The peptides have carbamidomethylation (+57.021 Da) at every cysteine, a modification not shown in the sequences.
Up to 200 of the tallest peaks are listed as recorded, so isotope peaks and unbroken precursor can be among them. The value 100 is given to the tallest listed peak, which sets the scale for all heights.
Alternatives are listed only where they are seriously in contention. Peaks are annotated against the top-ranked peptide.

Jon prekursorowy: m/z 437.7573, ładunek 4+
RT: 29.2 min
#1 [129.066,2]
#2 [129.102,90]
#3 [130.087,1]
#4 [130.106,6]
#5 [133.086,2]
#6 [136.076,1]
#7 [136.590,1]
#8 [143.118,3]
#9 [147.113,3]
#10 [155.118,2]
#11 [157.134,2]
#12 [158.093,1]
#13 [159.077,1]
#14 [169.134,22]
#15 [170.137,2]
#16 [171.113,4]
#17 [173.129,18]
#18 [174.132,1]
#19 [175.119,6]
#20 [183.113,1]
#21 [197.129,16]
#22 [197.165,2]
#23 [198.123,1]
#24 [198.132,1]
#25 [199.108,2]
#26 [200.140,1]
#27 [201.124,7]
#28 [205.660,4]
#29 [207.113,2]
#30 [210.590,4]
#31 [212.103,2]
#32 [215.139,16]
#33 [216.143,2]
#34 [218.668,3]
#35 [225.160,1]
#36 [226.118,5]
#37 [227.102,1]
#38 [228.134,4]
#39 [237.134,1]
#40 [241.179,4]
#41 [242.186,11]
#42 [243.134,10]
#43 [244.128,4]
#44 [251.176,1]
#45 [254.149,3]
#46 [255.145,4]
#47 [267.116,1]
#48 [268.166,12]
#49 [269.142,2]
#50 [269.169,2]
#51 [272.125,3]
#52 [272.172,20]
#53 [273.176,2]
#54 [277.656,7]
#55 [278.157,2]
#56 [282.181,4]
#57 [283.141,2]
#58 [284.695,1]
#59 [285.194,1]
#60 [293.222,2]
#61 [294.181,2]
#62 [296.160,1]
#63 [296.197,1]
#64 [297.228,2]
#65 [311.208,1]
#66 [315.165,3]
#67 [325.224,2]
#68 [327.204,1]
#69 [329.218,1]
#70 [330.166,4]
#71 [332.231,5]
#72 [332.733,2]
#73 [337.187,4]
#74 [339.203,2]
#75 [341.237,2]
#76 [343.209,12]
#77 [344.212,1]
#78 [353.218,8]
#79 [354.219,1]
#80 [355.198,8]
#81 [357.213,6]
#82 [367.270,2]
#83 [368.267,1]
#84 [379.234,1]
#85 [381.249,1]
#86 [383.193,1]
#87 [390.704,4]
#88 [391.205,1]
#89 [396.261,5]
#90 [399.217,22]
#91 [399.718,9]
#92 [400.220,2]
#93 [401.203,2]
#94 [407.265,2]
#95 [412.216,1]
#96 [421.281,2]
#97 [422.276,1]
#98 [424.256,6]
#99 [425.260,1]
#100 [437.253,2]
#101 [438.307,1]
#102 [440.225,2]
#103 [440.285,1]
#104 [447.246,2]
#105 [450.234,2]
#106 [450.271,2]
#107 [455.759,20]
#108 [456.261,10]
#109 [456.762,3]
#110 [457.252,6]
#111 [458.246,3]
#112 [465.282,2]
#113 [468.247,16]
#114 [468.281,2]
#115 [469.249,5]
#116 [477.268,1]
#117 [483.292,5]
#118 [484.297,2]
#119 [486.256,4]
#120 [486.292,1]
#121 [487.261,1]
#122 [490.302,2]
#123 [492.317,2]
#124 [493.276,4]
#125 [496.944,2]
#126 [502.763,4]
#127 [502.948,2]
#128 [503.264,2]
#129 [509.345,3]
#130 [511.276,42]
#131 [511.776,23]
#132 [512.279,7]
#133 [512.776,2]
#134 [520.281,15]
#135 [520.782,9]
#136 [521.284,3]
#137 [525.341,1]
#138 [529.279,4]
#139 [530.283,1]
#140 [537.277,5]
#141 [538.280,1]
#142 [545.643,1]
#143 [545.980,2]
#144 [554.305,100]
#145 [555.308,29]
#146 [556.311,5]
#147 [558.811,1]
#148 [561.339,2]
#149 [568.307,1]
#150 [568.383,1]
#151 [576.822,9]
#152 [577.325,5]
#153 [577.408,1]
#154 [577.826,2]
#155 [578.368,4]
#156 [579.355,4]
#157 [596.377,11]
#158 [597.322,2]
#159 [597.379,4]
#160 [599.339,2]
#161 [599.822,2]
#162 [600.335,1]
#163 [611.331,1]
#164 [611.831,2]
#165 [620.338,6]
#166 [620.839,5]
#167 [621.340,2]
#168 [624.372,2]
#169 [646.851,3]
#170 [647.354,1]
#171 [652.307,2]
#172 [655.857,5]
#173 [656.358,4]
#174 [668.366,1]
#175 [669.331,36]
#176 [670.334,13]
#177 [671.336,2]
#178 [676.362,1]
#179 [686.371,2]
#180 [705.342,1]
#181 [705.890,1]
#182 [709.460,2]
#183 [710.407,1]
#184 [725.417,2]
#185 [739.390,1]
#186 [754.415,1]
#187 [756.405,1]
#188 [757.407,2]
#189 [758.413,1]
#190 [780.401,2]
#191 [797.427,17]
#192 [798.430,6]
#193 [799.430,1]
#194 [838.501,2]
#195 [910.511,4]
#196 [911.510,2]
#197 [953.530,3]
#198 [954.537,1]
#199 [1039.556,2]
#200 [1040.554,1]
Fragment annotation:
175.119,y1
272.172,y2
136.590,y2++
343.209,y3
457.252,y4
554.305,y5
277.656,y5++
669.331,y6
797.427,y7
399.217,y7++
910.511,y8
455.759,y8++
1039.556,y9
520.281,y9++
576.822,y10++
620.338,y11++
655.857,y12++
502.948,y14+++
545.643,y15+++
242.186,b2
509.345,b5
596.377,b6
709.460,b7
838.501,b8
158.093,y1-NH3
255.145,y2-NH3
440.225,y4-NH3
537.277,y5-NH3
269.142,y5-NH3++
652.307,y6-NH3
780.401,y7-NH3
390.704,y7-NH3++
447.246,y8-NH3++
511.276,y9-H2O++
568.307,y10-NH3++
611.331,y11-H2O++
611.831,y11-NH3++
646.851,y12-H2O++
225.160,b2-NH3
421.281,b4-NH3
492.317,b5-NH3
578.368,b6-H2O
579.355,b6-NH3
568.383,a6
143.118,internal VA-CO
159.077,internal AS
169.134,internal PV-CO
171.113,internal VA
173.129,internal SL-CO
183.113,internal SL-H2O
197.129,internal PV
201.124,internal SL
212.103,internal PN
215.139,internal LE-CO
243.134,internal LE
244.128,internal KD
268.166,internal PVA
283.141,internal PNA
325.224,internal KPV
330.166,internal SLE
355.198,internal PVAS
357.213,internal IKD
396.261,internal KPVA
401.203,internal ASLE
468.281,internal PVASL
486.256,internal EIKD
597.322,internal PVASLE
170.137,internal PV-CO isotope
174.132,internal SL-CO isotope
198.132,internal PV isotope
216.143,internal LE-CO isotope
269.169,internal PVA isotope
273.176,y2 isotope
278.157,y5++ isotope
344.212,y3 isotope
391.205,y7-NH3++ isotope
399.718,y7++ isotope
400.220,y7++ 2nd isotope
456.261,y8++ isotope
456.762,y8++ 2nd isotope
487.261,internal EIKD isotope
511.776,y9-H2O++ isotope
512.279,y9-H2O++ 2nd isotope
512.776,y9-H2O++ 3rd isotope
520.782,y9++ isotope
521.284,y9++ 2nd isotope
538.280,y5-NH3 isotope
545.980,y15+++ isotope
555.308,y5 isotope
556.311,y5 2nd isotope
577.325,y10++ isotope
577.826,y10++ 2nd isotope
597.379,b6 isotope
620.839,y11++ isotope
621.340,y11++ 2nd isotope
647.354,y12-H2O++ isotope
656.358,y12++ isotope
670.334,y6 isotope
671.336,y6 2nd isotope
798.430,y7 isotope
799.430,y7 2nd isotope
911.510,y8 isotope
1040.554,y9 isotope
Candidates:
1. IKPVASLEIKDPNAPR, secure, 99%
Modified residues: none; Elemental formula: C78H134N22O23; Monoisotopic mass: 1746.9992 Da; Precursor error: +0.5 ppm; Backbone bonds with an ion: 14 of 15; Protein: Cytochrome c5 family protein (H16_A3614, Q0K5Q0); Location: 64-79; Protein's organism: Cupriavidus necator; Order taken from the database: P3-V4

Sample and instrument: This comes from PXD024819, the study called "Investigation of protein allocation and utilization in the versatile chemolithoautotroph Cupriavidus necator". The specimen is from Cupriavidus necator H16. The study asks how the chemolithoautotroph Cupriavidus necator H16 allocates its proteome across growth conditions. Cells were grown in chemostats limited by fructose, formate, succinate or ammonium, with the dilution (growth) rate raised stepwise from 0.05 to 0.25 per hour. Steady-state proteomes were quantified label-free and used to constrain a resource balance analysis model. Sample conditions: strain: H16 (DSM 428); genome: GCA_000009285.2; material: whole cells; setting: chemostat steady state; medium: minimal medium, ammonium limitation (fructose carbon source); dilution rate: 0.25 per hour. Protease used: trypsin. Spectra were acquired by HCD fragmentation; the instrument was Q Exactive HF.